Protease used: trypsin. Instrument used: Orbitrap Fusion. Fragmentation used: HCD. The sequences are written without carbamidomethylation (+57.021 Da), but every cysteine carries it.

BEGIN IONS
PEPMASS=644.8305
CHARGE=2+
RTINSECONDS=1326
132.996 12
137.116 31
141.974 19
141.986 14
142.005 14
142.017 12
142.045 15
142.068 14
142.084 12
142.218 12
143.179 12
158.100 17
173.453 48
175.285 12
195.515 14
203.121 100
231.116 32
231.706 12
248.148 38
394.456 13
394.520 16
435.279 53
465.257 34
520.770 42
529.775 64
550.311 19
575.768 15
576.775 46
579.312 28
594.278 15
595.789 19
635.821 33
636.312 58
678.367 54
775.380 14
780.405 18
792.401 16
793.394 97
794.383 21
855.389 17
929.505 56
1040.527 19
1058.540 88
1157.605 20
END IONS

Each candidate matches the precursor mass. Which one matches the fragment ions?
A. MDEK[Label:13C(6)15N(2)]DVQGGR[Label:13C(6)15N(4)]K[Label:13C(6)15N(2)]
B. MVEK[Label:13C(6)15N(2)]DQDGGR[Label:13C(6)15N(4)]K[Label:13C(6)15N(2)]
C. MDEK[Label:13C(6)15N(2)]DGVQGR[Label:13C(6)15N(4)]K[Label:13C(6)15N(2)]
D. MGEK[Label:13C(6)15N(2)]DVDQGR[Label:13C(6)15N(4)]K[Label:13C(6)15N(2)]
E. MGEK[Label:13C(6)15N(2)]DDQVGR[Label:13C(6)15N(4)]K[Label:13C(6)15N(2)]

Candidate B. Matched fragment ions of the b and y series: 3 for A, 11 for B, 2 for C, 2 for D and 2 for E.

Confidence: 0.99
What each peak is:
203.121  a2
793.394  y7
1058.540  y9
529.775  y9^2
636.312  parent-NH3^2
929.505  y8
678.367  y6
435.279  y4
520.770  y9-H2O^2
465.257  y8^2
635.821  parent-H2O^2
231.116  b2
137.116  y1-H2O
579.312  y10^2
1157.605  y10
1040.527  y9-H2O
550.311  y5
594.278  b5-NH3
775.380  y7-H2O